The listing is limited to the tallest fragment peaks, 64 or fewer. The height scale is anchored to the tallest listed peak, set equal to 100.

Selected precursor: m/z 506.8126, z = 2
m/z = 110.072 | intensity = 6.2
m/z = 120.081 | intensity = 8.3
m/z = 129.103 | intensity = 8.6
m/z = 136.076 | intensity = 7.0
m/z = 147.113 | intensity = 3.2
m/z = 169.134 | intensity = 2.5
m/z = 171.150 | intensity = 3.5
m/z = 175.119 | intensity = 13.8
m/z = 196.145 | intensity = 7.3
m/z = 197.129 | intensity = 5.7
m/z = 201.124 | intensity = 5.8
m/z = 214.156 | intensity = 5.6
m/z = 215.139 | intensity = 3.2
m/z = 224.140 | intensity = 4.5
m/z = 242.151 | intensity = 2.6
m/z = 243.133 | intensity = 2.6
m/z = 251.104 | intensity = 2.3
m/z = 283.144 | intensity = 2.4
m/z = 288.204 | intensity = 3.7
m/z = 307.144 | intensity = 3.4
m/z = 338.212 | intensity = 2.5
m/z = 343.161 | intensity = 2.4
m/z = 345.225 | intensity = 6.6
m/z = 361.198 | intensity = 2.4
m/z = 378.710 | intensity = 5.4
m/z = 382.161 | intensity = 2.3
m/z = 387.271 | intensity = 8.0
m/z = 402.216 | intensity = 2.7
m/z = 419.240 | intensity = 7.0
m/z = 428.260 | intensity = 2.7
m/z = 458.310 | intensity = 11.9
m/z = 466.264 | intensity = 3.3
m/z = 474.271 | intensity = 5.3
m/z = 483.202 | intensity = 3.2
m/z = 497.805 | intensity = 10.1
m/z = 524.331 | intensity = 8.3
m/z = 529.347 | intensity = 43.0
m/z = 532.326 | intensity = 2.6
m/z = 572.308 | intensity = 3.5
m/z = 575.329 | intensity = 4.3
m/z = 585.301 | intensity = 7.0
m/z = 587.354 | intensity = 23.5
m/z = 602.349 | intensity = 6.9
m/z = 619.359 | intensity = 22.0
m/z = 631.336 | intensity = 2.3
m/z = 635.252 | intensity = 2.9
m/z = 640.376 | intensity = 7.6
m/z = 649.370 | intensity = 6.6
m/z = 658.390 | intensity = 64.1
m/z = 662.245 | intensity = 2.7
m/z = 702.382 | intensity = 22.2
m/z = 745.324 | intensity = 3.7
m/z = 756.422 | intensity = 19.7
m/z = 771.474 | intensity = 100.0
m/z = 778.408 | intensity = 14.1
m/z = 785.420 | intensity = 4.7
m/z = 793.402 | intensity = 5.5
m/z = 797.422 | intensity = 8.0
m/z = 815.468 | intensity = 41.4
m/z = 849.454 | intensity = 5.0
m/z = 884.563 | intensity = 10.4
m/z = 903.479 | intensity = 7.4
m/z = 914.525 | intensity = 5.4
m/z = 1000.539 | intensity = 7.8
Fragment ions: {"175.119": "y1", "214.156": "a2", "215.139": "int(LE-CO)", "224.140": "b2-H2O", "242.151": "b2", "243.133": "int(LE)", "338.212": "b3-NH3", "345.225": "y3", "458.310": "y4", "466.264": "b4-H2O", "497.805": "parent-H2O++", "529.347": "y5", "640.376": "y6-H2O", "658.390": "y6", "771.474": "y7", "884.563": "y8"}
Assignment: QLLEALAVR, confident, 99%
Modified residues: none
Calculated monoisotopic mass: 1011.6077 Da
Share of listed intensity explained: 46%
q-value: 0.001
Observed mass: 1011.611 Da
Residues the ladder does not order: A7-V8
Another precursor seems to contribute: QTMGTPFHSIPFR, charge 3, m/z 506.92; its peaks: y3 419.240, y4 532.326, y5 619.359, y6 756.422, y8 1000.539

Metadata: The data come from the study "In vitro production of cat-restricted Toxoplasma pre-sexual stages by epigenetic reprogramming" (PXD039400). Species listed for the study: Homo sapiens and Toxoplasma gondii RH. Sample conditions: strain: RH AP2XII-1 mAID / AP2XI-2 mAID; material: infected human foreskin fibroblast cells; genotype: AP2XII-1 and AP2XI-2 conditional double knockdown (auxin-inducible degron); treatment: indole-3-acetic acid (AP2 depletion); time: 48 h; medium: DMEM with 10% fetal bovine serum. Proteins were digested with trypsin. Instrument used: Q Exactive HF.